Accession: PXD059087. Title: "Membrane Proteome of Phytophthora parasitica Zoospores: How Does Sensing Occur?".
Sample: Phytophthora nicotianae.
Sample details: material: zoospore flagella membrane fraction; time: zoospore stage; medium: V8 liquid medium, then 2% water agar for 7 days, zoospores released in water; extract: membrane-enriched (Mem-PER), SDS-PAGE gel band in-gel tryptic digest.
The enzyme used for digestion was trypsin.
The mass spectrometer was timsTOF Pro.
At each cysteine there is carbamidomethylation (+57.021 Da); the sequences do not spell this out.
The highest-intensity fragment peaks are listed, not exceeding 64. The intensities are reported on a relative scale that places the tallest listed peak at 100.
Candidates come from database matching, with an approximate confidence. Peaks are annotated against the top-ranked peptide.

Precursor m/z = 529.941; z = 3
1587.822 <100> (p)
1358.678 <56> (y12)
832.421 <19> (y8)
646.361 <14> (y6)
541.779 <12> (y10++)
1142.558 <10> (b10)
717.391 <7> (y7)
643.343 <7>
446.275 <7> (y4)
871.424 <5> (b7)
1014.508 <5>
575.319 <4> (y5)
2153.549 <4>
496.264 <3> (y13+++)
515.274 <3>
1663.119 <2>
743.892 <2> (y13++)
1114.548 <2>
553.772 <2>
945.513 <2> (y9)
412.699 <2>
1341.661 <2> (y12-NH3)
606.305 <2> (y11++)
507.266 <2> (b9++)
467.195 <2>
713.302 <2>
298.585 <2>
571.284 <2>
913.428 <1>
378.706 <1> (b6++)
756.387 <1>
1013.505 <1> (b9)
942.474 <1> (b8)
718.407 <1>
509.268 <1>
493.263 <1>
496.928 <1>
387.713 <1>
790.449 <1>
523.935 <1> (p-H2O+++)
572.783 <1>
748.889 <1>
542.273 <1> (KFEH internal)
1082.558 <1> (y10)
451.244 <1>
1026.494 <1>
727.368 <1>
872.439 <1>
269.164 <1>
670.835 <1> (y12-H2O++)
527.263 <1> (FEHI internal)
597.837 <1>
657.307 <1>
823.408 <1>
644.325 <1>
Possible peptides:
1) TKFEHIDAAEIASR: 0.99
PTMs: none
Calculated monoisotopic mass: 1586.8053 Da
Cleavages seen: 10 of 13
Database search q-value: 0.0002